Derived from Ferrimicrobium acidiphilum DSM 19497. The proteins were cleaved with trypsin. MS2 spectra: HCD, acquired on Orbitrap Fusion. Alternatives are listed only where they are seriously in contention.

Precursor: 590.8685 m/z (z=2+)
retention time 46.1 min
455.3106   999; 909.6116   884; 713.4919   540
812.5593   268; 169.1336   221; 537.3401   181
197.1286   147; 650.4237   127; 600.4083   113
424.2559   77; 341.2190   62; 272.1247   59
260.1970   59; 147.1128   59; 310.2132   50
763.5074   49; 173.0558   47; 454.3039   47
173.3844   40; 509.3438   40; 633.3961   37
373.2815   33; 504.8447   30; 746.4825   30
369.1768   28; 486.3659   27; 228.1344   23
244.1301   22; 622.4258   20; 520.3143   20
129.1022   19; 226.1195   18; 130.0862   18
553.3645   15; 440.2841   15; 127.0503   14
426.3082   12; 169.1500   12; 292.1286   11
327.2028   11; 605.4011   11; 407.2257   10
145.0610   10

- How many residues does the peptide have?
  It contains 11 residues.

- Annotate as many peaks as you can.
  - 455.3106: y8++
- 909.6116: y8
- 713.4919: y6
- 812.5593: y7
- 169.1336: internal VP-CO
- 537.3401: internal PVLNI
- 197.1286: internal VP
- 650.4237: internal PVLNII
- 600.4083: y5
- 424.2559: internal PVLN
- 341.2190: internal LNI
- 272.1247: b3
- 260.1970: y2
- 147.1128: y1
- 310.2132: internal PVL
- 173.0558: b2
- 454.3039: internal LNII
- 373.2815: y3
- 504.8447: y9++
- 369.1768: b4
- 486.3659: y4
- 228.1344: internal LN
- 244.1301: a3
- 129.1022: y1-H2O
- 130.0862: y1-NH3
- 440.2841: internal VLNI
- 327.2028: internal VLN
- 145.0610: a2

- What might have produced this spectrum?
  GDVPVLNIILK, probability 99%